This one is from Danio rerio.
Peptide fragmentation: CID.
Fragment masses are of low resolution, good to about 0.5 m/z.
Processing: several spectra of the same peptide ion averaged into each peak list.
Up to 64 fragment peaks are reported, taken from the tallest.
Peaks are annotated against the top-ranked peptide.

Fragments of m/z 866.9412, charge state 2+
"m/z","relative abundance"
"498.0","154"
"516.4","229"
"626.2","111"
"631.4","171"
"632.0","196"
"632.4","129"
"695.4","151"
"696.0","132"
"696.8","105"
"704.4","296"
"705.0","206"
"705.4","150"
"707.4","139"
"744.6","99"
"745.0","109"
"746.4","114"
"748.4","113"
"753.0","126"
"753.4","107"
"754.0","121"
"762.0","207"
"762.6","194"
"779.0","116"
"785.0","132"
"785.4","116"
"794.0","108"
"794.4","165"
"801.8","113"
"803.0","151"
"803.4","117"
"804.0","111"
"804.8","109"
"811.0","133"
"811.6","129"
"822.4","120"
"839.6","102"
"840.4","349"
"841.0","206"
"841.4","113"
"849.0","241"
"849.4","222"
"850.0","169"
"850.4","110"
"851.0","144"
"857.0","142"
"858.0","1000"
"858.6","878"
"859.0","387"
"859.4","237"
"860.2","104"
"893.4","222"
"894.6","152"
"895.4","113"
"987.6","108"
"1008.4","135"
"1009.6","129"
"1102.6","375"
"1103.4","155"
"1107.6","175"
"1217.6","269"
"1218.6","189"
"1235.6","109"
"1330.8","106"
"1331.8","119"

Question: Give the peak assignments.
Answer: y4 516.4; b6 626.2; y5 631.4; y12++ 704.4; b7-H2O 707.4; y6 746.4; y13++ 762.0; b8-H2O 822.4; b8 840.4; prec-H2O++ 858.0; y7 893.4; y7 isotope 894.6; b9 987.6; y8 1008.4; b10 1102.6; b10 isotope 1103.4; y9 1107.6; b11 1217.6; b11 isotope 1218.6; y10 1235.6

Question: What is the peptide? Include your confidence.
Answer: IPDGDKVDFDDIQKK (99%)

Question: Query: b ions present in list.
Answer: b6, b8, b9, b10 and b11.

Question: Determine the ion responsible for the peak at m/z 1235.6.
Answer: The ion at m/z 1235.6 is y10, corresponding to the last 10 residues (KVDFDDIQKK), charge 1+.

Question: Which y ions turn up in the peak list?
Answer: y4, y5, y6, y7, y8, y9, y10, y12 and y13.